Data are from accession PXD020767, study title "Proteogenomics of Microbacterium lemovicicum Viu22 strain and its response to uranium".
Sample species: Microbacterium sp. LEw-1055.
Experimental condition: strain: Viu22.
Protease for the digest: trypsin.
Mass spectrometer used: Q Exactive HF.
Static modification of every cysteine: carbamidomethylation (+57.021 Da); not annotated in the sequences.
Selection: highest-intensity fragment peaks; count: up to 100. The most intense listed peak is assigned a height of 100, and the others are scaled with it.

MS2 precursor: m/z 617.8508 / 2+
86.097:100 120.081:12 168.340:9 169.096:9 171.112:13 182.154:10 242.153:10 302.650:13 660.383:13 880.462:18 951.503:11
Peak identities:
imm. L/I 86.097
imm. F 120.081
int(AP) 169.096
b(2) 171.112
y(6) 660.383
y(8) 880.462
y(9) 951.503
Sequence: LGIAGYGFAPLR (0.90)
Calculated mass: 1233.6870 Da; Matched intensity: 81%; Cleavages seen: 4 of 11; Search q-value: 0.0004; Source protein: Peptidase M20 (MTE01_17040, A0A4Y3QLD6); Position in protein: 385-396; Precursor neutral mass: 1233.687 Da